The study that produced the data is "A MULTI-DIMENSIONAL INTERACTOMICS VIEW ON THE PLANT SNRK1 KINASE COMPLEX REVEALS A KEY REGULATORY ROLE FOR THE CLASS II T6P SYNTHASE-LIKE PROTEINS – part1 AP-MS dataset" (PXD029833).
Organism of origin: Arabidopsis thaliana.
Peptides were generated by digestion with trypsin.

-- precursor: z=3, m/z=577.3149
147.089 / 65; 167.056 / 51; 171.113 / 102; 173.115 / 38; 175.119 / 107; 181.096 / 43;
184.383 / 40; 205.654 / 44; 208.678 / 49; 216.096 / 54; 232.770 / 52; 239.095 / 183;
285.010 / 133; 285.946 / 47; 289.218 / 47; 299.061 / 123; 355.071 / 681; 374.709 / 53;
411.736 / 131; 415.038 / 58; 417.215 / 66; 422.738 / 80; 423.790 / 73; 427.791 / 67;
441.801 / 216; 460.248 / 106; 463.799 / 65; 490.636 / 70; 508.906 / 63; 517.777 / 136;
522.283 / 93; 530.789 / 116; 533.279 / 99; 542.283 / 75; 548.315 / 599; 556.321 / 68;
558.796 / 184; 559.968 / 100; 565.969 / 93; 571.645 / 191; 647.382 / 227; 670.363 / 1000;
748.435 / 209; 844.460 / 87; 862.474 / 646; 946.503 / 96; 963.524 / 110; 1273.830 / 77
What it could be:
1) RQAVTNPTNTVSGTKR - 99%
Modified residues: none
Chemical formula: C70H124N26O25
Theoretical neutral mass: 1728.9231 Da
Precursor error: -0.1 ppm
Backbone bonds with an ion: 8 of 15
Measured neutral mass: 1728.923 Da
Order taken from the database: R1-T5, S12-K15
Matched peaks: int AV = 171.113, y1 = 175.119, int TN = 216.096, y8-H2O^2+ = 422.738, y10-NH3^2+ = 522.283, y10^2+ = 530.789, b10-H2O^2+ = 533.279, b10^2+ = 542.283, y5 = 548.315, b5 = 556.321, parent-NH3^3+ = 571.645, y6 = 647.382, b6 = 670.363, y7 = 748.435, y8-H2O = 844.460, y8 = 862.474, y9-NH3 = 946.503, y9 = 963.524